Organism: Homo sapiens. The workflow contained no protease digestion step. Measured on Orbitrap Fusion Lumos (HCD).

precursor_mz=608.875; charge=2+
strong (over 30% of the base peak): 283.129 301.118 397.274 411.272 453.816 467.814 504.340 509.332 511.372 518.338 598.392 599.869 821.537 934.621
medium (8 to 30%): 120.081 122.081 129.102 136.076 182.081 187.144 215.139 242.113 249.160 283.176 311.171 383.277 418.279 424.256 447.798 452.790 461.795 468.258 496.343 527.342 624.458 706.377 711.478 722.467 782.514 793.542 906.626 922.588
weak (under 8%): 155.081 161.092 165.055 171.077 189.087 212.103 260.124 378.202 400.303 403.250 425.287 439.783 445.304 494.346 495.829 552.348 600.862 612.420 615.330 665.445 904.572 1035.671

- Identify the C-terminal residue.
  Y, tyrosine.

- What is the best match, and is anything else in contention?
  RLLKPGGVLTY
Match confidence: 0.99

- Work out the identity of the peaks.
  136.076 imm(Y), 155.081 int PG, 182.081 y1, 187.144 int LT-CO, 212.103 int PGG, 215.139 int LT, 283.129 y2, 283.176 int KPG, 311.171 int PGGV, 378.202 y3-H2O, 383.277 b3, 411.272 b8++, 424.256 int PGGVL, 467.814 b9++, 494.346 b4-NH3, 509.332 b10-H2O++, 511.372 b4, 518.338 b10++, 599.869 parent-H2O++, 665.445 b6, 706.377 y7, 722.467 b7, 793.542 a8, 821.537 b8, 906.626 a9, 934.621 b9, 1035.671 b10

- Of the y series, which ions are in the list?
  y1, y2 and y7.

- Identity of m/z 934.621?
  The ion at m/z 934.621 is b9, corresponding to the first 9 residues (RLLKPGGVL), charge 1+.